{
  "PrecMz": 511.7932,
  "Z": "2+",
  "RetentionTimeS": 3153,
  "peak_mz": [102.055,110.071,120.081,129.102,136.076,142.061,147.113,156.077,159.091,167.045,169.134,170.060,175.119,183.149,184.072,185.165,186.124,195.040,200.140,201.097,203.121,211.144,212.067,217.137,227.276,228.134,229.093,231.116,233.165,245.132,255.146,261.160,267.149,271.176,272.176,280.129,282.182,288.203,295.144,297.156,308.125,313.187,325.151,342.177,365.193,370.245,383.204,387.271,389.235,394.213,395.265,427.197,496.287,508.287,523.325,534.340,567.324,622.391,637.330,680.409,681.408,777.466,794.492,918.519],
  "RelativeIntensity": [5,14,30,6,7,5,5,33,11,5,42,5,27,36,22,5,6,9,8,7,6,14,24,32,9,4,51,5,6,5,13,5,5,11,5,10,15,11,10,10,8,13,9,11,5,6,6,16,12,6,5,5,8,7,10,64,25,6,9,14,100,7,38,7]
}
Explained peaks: y1 (175.12), y2 (288.20), y3 (387.27), y4 (534.34), y5 (681.41), y6 (794.49), b2 (229.09), b3 (342.18), y2-NH3 (271.18), y3-NH3 (370.25), y6-NH3 (777.47), y6-NH3^2 (389.24), b2-NH3 (212.07), b3-NH3 (325.15), a2 (201.10), internal NL-CO (200.14), internal NL (228.13), internal LF-CO (233.17), internal LF (261.16), internal FF-CO (267.15), internal FF (295.14), internal FFV (394.21), immonium F (120.08)
Proposed peptides:
1. NNLFFVIR: 85%
2. NNLFFVLR: 15%
Chemical formula: C49H75N13O11; Monoisotopic mass: 1021.5709 Da; Neutral mass: 1021.572 Da; Residues the ladder does not order: none

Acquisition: Proteins were cut into peptides with trypsin. Peptide fragmentation: HCD.